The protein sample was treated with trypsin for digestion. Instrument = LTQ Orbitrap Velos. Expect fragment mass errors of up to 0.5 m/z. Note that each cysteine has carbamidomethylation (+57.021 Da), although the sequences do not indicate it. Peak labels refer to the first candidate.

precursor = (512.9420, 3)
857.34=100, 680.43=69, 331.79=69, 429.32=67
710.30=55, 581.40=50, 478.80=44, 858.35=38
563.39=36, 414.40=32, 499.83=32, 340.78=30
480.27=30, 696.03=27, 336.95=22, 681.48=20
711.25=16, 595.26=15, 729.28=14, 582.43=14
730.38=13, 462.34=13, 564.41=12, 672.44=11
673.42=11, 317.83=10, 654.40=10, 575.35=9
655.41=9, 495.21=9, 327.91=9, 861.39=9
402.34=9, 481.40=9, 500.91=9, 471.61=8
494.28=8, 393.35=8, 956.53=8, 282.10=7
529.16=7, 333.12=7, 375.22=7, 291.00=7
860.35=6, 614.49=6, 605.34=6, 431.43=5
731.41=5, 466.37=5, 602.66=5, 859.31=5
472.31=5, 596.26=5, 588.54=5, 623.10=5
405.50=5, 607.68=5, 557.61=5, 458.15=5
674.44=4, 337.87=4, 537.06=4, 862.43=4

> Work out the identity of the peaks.
333.12 -> y2 +WK; 595.26 -> y4 +DF; 710.30 -> y5 +D; 857.34 -> y6 +F; 429.32 -> y6^2; 956.53 -> y7 +V; 478.80 -> y7^2; 581.40 -> b5; 680.43 -> b6 +V; 340.78 -> b6^2; 414.40 -> b7^2 +F; 696.03 -> b11^2; 462.34 -> b4-18; 563.39 -> b5-18; 331.79 -> b6-18^2; 480.27 -> y3 or b4; 564.41 -> b5-18 isotope; 582.43 -> b5 isotope; 596.26 -> y4 isotope; 681.48 -> b6 isotope; 711.25 -> y5 isotope; 858.35 -> y6 isotope

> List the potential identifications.
RLPITVFDDFWK (0.99)

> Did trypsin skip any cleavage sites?
The missed-cleavage count is 1, with no cut after R1.